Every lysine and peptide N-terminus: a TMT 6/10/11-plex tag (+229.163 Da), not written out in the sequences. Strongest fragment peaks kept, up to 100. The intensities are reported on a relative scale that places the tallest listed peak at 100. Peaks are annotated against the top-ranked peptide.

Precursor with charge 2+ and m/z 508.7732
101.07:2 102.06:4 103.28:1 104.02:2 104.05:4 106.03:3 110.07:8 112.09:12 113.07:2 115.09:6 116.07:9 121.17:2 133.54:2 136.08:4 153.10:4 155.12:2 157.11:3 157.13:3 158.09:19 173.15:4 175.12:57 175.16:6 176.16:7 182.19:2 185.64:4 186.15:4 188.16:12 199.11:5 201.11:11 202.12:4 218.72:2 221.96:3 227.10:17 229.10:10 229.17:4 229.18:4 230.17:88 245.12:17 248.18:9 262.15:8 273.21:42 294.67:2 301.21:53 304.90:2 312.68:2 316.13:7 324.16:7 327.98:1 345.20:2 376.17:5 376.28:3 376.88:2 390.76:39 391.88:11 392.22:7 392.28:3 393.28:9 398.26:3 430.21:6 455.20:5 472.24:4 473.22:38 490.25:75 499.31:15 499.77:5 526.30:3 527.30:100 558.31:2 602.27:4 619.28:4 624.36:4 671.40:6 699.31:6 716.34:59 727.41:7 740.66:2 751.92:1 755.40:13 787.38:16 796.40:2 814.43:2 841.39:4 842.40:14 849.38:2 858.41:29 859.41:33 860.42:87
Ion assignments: 175.12: y1 | 262.15: y2 | 490.25: y4 | 619.28: y5 | 716.34: y6 | 301.21: b1 | 398.26: b2 | 527.30: b3 | 624.36: b4 | 755.40: b5 | 158.09: y1-NH3 | 245.12: y2-NH3 | 376.17: y3-NH3 | 472.24: y4-H2O | 473.22: y4-NH3 | 699.31: y6-NH3 | 273.21: a1 | 499.31: a3 | 499.77: precursor-H2O(2+) | 199.11: internal PE-CO | 201.11: internal PM-CO | 227.10: internal PE | 229.10: internal PM | 316.13: internal PMS | 324.16: internal PEP | 455.20: internal PEPM | 102.06: E immonium | 104.05: M immonium | 112.09: R-NH3 immonium | 230.17: whole tag
Proposed peptide: APEPMSR (secure)
Modifications: only the fixed ones
Chemical formula: C40[13C]4H74N11[15N]O13S
Calculated mass: 1015.5324 Da
Backbone bonds with an ion: 6 of 6
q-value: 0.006
Protein match: Septin-9 (Septin9, Q80UG5)
Location: 100-106
Protein's organism: Mus musculus
Neutral mass: 1015.532 Da

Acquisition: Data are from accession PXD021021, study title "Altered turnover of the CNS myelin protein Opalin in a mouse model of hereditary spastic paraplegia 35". This one is from Mus musculus. Conditions of this sample: material: brain myelin; mixed conditions: wild type and FA2H knockout at 6, 13 and 17 months. The peptides come from proteins digested with trypsin. The instrument was LTQ Orbitrap Velos. Charge deconvolution was applied to those fragments whose charge was readable.